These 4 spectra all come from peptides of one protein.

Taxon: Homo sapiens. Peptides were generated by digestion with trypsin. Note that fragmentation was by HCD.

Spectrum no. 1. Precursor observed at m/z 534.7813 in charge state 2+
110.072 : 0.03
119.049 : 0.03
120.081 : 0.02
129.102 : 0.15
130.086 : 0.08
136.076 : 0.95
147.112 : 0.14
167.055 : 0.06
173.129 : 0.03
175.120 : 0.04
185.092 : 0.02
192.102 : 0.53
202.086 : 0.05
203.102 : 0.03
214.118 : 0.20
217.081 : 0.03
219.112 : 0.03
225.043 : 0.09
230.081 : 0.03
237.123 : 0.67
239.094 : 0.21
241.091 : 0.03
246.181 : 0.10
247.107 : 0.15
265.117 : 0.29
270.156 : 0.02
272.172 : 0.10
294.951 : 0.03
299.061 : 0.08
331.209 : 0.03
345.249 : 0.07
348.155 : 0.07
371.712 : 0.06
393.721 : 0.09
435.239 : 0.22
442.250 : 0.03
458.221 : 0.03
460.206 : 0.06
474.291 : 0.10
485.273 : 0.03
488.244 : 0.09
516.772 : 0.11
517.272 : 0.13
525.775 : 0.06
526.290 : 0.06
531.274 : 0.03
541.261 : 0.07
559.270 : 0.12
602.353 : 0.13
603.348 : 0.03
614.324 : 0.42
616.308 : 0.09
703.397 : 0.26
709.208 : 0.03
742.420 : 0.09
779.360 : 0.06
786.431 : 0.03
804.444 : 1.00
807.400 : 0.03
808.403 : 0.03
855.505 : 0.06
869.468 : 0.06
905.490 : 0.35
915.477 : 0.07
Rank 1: YTTTQQ[+0.9840]VVK
Reliability: strong, 95%
Next best: none
Assigned peaks:
110.072 : 0.03 <n/a>
119.049 : 0.03 <n/a>
120.081 : 0.02 <n/a>
129.102 : 0.15 <y1-H2O>
130.086 : 0.08 <y1-NH3>
136.076 : 0.95 <immonium Y>
147.112 : 0.14 <y1>
167.055 : 0.06 <n/a>
173.129 : 0.03 <n/a>
175.120 : 0.04 <n/a>
185.092 : 0.02 <TT-H2O internal>
192.102 : 0.53 <n/a>
202.086 : 0.05 <n/a>
203.102 : 0.03 <TT internal>
214.118 : 0.20 <n/a>
217.081 : 0.03 <n/a>
219.112 : 0.03 <n/a>
225.043 : 0.09 <n/a>
230.081 : 0.03 <n/a>
237.123 : 0.67 <a2>
239.094 : 0.21 <n/a>
241.091 : 0.03 <n/a>
246.181 : 0.10 <y2>
247.107 : 0.15 <b2-H2O>
265.117 : 0.29 <b2>
270.156 : 0.02 <n/a>
272.172 : 0.10 <n/a>
294.951 : 0.03 <n/a>
299.061 : 0.08 <n/a>
331.209 : 0.03 <n/a>
345.249 : 0.07 <y3>
348.155 : 0.07 <b3-H2O>
371.712 : 0.06 <n/a>
393.721 : 0.09 <y7-H2O^2>
435.239 : 0.22 <n/a>
442.250 : 0.03 <n/a>
458.221 : 0.03 <TQQ[+0.9840]V internal>
460.206 : 0.06 <n/a>
474.291 : 0.10 <y4>
485.273 : 0.03 <n/a>
488.244 : 0.09 <n/a>
516.772 : 0.11 <n/a>
517.272 : 0.13 <n/a>
525.775 : 0.06 <precursor-H2O^2>
526.290 : 0.06 <n/a>
531.274 : 0.03 <n/a>
541.261 : 0.07 <n/a>
559.270 : 0.12 <n/a>
602.353 : 0.13 <y5>
603.348 : 0.03 <n/a>
614.324 : 0.42 <n/a>
616.308 : 0.09 <n/a>
703.397 : 0.26 <y6>
709.208 : 0.03 <n/a>
742.420 : 0.09 <n/a>
779.360 : 0.06 <n/a>
786.431 : 0.03 <y7-H2O>
804.444 : 1.00 <y7>
807.400 : 0.03 <n/a>
808.403 : 0.03 <n/a>
855.505 : 0.06 <n/a>
869.468 : 0.06 <n/a>
905.490 : 0.35 <y8>
915.477 : 0.07 <n/a>

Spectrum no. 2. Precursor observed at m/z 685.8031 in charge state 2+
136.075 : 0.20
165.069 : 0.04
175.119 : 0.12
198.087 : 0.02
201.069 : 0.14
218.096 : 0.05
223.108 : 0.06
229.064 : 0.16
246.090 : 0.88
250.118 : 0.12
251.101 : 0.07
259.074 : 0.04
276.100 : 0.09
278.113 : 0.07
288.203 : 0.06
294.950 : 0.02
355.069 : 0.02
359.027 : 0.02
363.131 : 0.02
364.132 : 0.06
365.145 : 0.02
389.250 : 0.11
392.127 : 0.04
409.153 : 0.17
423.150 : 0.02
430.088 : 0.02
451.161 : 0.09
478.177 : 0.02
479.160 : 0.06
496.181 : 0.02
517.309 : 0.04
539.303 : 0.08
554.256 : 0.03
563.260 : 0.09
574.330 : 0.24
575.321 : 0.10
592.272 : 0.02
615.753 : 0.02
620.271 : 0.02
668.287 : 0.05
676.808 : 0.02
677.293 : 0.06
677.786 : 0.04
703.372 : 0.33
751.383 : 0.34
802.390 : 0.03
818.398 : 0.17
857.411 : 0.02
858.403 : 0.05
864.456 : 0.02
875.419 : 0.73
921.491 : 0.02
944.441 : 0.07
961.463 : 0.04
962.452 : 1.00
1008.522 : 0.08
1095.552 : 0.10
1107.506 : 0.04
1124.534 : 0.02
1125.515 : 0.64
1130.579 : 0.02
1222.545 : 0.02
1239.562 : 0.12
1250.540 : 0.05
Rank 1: MNYSGDQ[+0.9840]GQTIR
Reliability: very strong, 99%
Next best: none
Assigned peaks:
136.075 : 0.20 <immonium Y>
165.069 : 0.04 <n/a>
175.119 : 0.12 <y1>
198.087 : 0.02 <n/a>
201.069 : 0.14 <n/a>
218.096 : 0.05 <a2>
223.108 : 0.06 <YS-CO internal>
229.064 : 0.16 <b2-NH3>
246.090 : 0.88 <b2>
250.118 : 0.12 <NY-CO internal>
251.101 : 0.07 <YS internal>
259.074 : 0.04 <n/a>
276.100 : 0.09 <n/a>
278.113 : 0.07 <NY internal>
288.203 : 0.06 <y2>
294.950 : 0.02 <n/a>
355.069 : 0.02 <n/a>
359.027 : 0.02 <n/a>
363.131 : 0.02 <n/a>
364.132 : 0.06 <n/a>
365.145 : 0.02 <NYS internal>
389.250 : 0.11 <y3>
392.127 : 0.04 <b3-NH3>
409.153 : 0.17 <b3>
423.150 : 0.02 <YSGD internal>
430.088 : 0.02 <n/a>
451.161 : 0.09 <n/a>
478.177 : 0.02 <b4-H2O>
479.160 : 0.06 <b4-NH3>
496.181 : 0.02 <b4>
517.309 : 0.04 <y4>
539.303 : 0.08 <n/a>
554.256 : 0.03 <y10-H2O^2>
563.260 : 0.09 <y10^2>
574.330 : 0.24 <y5>
575.321 : 0.10 <n/a>
592.272 : 0.02 <n/a>
615.753 : 0.02 <n/a>
620.271 : 0.02 <n/a>
668.287 : 0.05 <n/a>
676.808 : 0.02 <n/a>
677.293 : 0.06 <precursor-NH3^2>
677.786 : 0.04 <n/a>
703.372 : 0.33 <y6>
751.383 : 0.34 <n/a>
802.390 : 0.03 <n/a>
818.398 : 0.17 <y7>
857.411 : 0.02 <y8-H2O>
858.403 : 0.05 <n/a>
864.456 : 0.02 <n/a>
875.419 : 0.73 <y8>
921.491 : 0.02 <n/a>
944.441 : 0.07 <y9-H2O>
961.463 : 0.04 <n/a>
962.452 : 1.00 <y9>
1008.522 : 0.08 <n/a>
1095.552 : 0.10 <n/a>
1107.506 : 0.04 <y10-H2O>
1124.534 : 0.02 <n/a>
1125.515 : 0.64 <y10>
1130.579 : 0.02 <n/a>
1222.545 : 0.02 <n/a>
1239.562 : 0.12 <y11>
1250.540 : 0.05 <n/a>

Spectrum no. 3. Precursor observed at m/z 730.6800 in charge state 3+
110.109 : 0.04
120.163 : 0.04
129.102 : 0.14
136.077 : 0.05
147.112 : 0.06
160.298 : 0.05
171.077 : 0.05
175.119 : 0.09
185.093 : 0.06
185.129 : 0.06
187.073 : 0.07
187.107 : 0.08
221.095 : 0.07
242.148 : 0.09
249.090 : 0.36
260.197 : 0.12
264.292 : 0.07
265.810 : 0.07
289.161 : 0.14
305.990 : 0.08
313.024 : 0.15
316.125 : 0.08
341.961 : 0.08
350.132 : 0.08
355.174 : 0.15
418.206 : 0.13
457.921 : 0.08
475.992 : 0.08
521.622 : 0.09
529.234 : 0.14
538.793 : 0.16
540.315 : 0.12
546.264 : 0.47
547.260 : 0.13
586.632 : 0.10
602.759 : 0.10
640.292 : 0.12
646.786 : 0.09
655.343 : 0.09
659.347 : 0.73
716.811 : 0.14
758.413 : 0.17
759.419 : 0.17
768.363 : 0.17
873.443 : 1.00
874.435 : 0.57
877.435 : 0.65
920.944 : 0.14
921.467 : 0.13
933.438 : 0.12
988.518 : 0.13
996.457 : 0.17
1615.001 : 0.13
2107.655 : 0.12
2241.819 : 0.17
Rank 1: M[+15.9949]TTSPPKDSDQLDVIQENR
Reliability: very strong, 99%
Next best: none
Assigned peaks:
110.109 : 0.04 <n/a>
120.163 : 0.04 <n/a>
129.102 : 0.14 <n/a>
136.077 : 0.05 <n/a>
147.112 : 0.06 <n/a>
160.298 : 0.05 <n/a>
171.077 : 0.05 <n/a>
175.119 : 0.09 <y1>
185.093 : 0.06 <b2-CH4SO>
185.129 : 0.06 <n/a>
187.073 : 0.07 <n/a>
187.107 : 0.08 <n/a>
221.095 : 0.07 <a2>
242.148 : 0.09 <QL internal>
249.090 : 0.36 <b2>
260.197 : 0.12 <n/a>
264.292 : 0.07 <n/a>
265.810 : 0.07 <n/a>
289.161 : 0.14 <y2>
305.990 : 0.08 <n/a>
313.024 : 0.15 <n/a>
316.125 : 0.08 <n/a>
341.961 : 0.08 <n/a>
350.132 : 0.08 <b3>
355.174 : 0.15 <n/a>
418.206 : 0.13 <y3>
457.921 : 0.08 <n/a>
475.992 : 0.08 <n/a>
521.622 : 0.09 <n/a>
529.234 : 0.14 <y4-NH3>
538.793 : 0.16 <n/a>
540.315 : 0.12 <n/a>
546.264 : 0.47 <y4>
547.260 : 0.13 <n/a>
586.632 : 0.10 <n/a>
602.759 : 0.10 <b11^2>
640.292 : 0.12 <PPKDSD internal>
646.786 : 0.09 <n/a>
655.343 : 0.09 <n/a>
659.347 : 0.73 <y5>
716.811 : 0.14 <b13^2>
758.413 : 0.17 <y6>
759.419 : 0.17 <n/a>
768.363 : 0.17 <n/a>
873.443 : 1.00 <y7>
874.435 : 0.57 <n/a>
877.435 : 0.65 <y15^2>
920.944 : 0.14 <y16^2>
921.467 : 0.13 <n/a>
933.438 : 0.12 <n/a>
988.518 : 0.13 <n/a>
996.457 : 0.17 <n/a>
1615.001 : 0.13 <n/a>
2107.655 : 0.12 <n/a>
2241.819 : 0.17 <n/a>

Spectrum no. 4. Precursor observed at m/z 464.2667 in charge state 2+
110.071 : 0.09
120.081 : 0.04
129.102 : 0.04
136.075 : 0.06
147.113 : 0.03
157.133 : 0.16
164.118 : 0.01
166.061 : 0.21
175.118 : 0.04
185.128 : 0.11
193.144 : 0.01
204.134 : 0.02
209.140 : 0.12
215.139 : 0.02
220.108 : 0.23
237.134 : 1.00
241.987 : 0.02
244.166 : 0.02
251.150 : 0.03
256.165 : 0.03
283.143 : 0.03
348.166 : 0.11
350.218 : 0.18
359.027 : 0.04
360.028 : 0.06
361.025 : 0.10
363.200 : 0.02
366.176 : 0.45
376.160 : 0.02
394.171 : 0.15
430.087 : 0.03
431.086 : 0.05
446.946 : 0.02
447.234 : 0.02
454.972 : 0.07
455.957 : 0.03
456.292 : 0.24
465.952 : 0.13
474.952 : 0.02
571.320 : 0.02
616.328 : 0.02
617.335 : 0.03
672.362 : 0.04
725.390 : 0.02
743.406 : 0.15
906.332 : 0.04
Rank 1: ALATN[+0.9840]PALR
Reliability: very strong, 99%
Next best: none
Assigned peaks:
110.071 : 0.09 <n/a>
120.081 : 0.04 <n/a>
129.102 : 0.04 <n/a>
136.075 : 0.06 <n/a>
147.113 : 0.03 <n/a>
157.133 : 0.16 <a2>
164.118 : 0.01 <n/a>
166.061 : 0.21 <n/a>
175.118 : 0.04 <y1>
185.128 : 0.11 <b2>
193.144 : 0.01 <n/a>
204.134 : 0.02 <n/a>
209.140 : 0.12 <n/a>
215.139 : 0.02 <n/a>
220.108 : 0.23 <n/a>
237.134 : 1.00 <n/a>
241.987 : 0.02 <n/a>
244.166 : 0.02 <n/a>
251.150 : 0.03 <n/a>
256.165 : 0.03 <b3>
283.143 : 0.03 <n/a>
348.166 : 0.11 <n/a>
350.218 : 0.18 <n/a>
359.027 : 0.04 <n/a>
360.028 : 0.06 <n/a>
361.025 : 0.10 <n/a>
363.200 : 0.02 <y7-H2O^2>
366.176 : 0.45 <n/a>
376.160 : 0.02 <n/a>
394.171 : 0.15 <n/a>
430.087 : 0.03 <n/a>
431.086 : 0.05 <n/a>
446.946 : 0.02 <n/a>
447.234 : 0.02 <n/a>
454.972 : 0.07 <n/a>
455.957 : 0.03 <n/a>
456.292 : 0.24 <y4>
465.952 : 0.13 <n/a>
474.952 : 0.02 <n/a>
571.320 : 0.02 <y5>
616.328 : 0.02 <n/a>
617.335 : 0.03 <n/a>
672.362 : 0.04 <y6>
725.390 : 0.02 <y7-H2O>
743.406 : 0.15 <y7>
906.332 : 0.04 <n/a>

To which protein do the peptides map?
E3 ubiquitin-protein ligase UBR4 (UBR4, Q5T4S7).